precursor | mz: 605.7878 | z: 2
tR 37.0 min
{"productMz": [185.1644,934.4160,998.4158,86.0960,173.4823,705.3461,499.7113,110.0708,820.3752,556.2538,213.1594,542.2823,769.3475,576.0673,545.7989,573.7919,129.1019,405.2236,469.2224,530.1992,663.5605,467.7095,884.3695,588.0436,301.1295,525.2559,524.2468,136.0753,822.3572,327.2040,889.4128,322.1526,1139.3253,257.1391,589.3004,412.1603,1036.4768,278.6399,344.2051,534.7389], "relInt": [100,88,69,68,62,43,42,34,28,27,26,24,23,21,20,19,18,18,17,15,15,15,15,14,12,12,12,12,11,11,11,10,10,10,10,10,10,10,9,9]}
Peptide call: VINDYHFRM[Oxidation]
Match probability: 0.99
Elemental formula: C54H79N15O15S | Precursor mass error: +0.8 ppm | Explained intensity: 73% | Bonds covered: 6 of 8 | Organism: Homo sapiens | Measured neutral mass: 1209.561 Da | Residues whose order the peaks leave open: Y5-H6, R8-M9
Peaks accounted for: {"imm L/I": 86.0960, "imm H": 110.0708, "imm Y": 136.0753, "a2": 185.1644, "b2": 213.1594, "internal YH": 301.1295, "y2": 322.1526, "b3": 327.2040, "y3-CH4SO": 405.2236, "y7-CH4SO(2+)": 467.7095, "y3": 469.2224, "y7(2+)": 499.7113, "internal NDYH": 530.1992, "y4-CH4SO": 542.2823, "y8(2+)": 556.2538, "p-CH4SO(2+)": 573.7919, "y5-CH4SO": 705.3461, "y5": 769.3475, "y6-CH4SO": 820.3752, "y6": 884.3695, "b7": 889.4128, "y7-CH4SO": 934.4160, "y7": 998.4158}

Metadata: Taxon: Homo sapiens. No protease was added before measurement. Measured on Orbitrap Fusion (HCD).